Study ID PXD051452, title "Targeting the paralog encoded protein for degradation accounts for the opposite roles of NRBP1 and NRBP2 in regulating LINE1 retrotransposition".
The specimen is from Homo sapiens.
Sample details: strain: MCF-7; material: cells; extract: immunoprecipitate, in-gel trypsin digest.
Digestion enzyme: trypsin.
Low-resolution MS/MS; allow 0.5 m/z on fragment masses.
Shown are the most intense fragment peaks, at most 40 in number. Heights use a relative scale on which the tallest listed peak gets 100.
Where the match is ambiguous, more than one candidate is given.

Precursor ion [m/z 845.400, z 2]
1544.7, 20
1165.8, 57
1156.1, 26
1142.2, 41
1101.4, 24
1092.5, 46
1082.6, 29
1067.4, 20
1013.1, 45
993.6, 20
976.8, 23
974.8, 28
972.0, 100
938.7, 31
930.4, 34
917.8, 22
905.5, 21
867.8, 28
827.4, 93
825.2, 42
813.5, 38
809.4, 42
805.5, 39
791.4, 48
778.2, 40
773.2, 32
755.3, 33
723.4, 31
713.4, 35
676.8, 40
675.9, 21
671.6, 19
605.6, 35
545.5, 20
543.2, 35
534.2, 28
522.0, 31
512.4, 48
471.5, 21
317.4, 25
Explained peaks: y4 = 534.2; y5 +A = 605.6; y6 +A = 676.8; y7 +E = 805.5; y9 +ST = 993.6; y11 +GD = 1165.8; y13 2+ +GQ = 675.9; b9-H2O = 867.8
Call: [Delta:H(2)C(2)]-LSLGQGDSTEAATEER - less likely
Neutral mass: 1688.785 Da